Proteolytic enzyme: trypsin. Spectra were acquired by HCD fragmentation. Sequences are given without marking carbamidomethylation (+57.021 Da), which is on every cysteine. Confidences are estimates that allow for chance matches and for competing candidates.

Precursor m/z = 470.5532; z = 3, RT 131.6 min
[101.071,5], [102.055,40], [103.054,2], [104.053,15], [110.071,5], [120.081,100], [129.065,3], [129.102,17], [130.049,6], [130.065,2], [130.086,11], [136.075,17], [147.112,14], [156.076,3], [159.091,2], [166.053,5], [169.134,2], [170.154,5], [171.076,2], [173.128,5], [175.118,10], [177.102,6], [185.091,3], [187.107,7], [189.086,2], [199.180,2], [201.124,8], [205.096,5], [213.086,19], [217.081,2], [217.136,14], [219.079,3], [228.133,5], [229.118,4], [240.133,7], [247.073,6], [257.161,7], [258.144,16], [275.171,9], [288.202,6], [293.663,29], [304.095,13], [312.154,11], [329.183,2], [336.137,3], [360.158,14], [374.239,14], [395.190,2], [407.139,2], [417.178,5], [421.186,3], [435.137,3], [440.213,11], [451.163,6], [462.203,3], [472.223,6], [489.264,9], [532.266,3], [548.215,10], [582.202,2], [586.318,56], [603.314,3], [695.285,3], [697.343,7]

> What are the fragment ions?
y1 (147.112); y2 (275.171); y3 (374.239); y4 (489.264); y5 (586.318); y5 2+ (293.663); b3 (360.158); b5 (548.215); b6 (695.285); y1-H2O (129.102); y1-NH3 (130.086); y2-H2O (257.161); y2-NH3 (258.144); y6-H2O (697.343); a2 (217.136); internal GF-CO (177.102); internal PD-CO (185.091); internal ID-CO (201.124); internal GF (205.096); internal PD (213.086); internal DM-CO (219.079); internal VQ (228.133); internal ID (229.118); internal DM (247.073); internal DMG (304.095); internal PDV (312.154); internal MGF (336.137); internal IDMG (417.178); internal PDVQ (440.213); internal DMGF (451.163); imm Q (101.071); imm E (102.055); imm M (104.053); imm F (120.081)

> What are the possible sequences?
MIDMGFEPDVQK
Posterior probability: 0.99

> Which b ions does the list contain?
b3, b5 and b6.

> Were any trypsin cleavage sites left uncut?
Missed cleavages: none.

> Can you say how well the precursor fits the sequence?
Expected m/z 470.5528; deviation +0.8 ppm.

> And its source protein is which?
Probable ATP-dependent RNA helicase DDX23 (DDX23, Q9BUQ8), residues 554 to 565.